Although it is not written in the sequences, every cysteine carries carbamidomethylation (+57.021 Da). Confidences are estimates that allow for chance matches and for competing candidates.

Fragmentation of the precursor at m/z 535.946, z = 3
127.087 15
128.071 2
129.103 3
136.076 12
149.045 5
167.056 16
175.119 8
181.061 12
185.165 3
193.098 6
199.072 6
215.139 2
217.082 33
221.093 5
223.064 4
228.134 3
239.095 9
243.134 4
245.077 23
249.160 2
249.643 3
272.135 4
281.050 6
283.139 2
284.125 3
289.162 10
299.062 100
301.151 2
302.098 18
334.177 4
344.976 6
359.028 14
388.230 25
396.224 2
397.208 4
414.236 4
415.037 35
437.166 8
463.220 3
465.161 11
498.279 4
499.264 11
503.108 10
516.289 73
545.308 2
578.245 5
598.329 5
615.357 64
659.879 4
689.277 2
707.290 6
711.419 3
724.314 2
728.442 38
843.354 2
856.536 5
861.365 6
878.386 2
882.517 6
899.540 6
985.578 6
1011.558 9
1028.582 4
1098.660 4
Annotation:
  175.12 y1
  289.16 y2
  388.23 y3
  516.29 y4
  615.36 y5
  728.44 y6
  899.54 y7
  1028.58 y8
  245.08 b2
  302.10 b3
  465.16 b4
  578.25 b5
  707.29 b6
  878.39 b7
  272.14 y2-NH3
  498.28 y4-H2O
  499.26 y4-NH3
  598.33 y5-NH3
  711.42 y6-NH3
  882.52 y7-NH3
  1011.56 y8-NH3
  689.28 b6-H2O
  861.37 b7-NH3
  217.08 a2
  437.17 a4
  193.10 int(GY-CO)
  215.14 int(IE-CO)
  221.09 int(GY)
  228.13 int(VQ)
  243.13 int(IE)
  283.14 int(EK[+43.0058]-H2O)
  301.15 int(EK[+43.0058])
  334.18 int(GYI)
  396.22 int(IEK[+43.0058]-H2O)
  414.24 int(IEK[+43.0058])
  463.22 int(EGYI)
  136.08 immonium Y
Candidate: DEGYIEK[+43.0058]LVQVNR (prob. 0.90)
PTMs: carbamylation on K7 | Chemical formula: C69H112N20O24 | Theoretical neutral mass: 1604.8158 Da | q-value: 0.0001 | Protein: Small ribosomal subunit protein uS5 (rpsE, Q9HWF2) | Residues whose order the peaks leave open: D1-E2

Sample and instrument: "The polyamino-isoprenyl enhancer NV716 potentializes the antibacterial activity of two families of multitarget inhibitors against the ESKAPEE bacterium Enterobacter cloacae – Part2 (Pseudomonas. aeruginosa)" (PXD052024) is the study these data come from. The analysed material came from Pseudomonas aeruginosa BWHPSA046. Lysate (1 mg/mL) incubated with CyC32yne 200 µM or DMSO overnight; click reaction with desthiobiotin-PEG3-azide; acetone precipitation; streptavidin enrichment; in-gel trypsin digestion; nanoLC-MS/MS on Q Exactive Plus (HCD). Proteins were subjected to digestion with trypsin. The mass spectrometer used for acquisition was Q Exactive Plus. Multiply charged fragments may be listed at their singly charged m/z, since the data were charge-deconvoluted.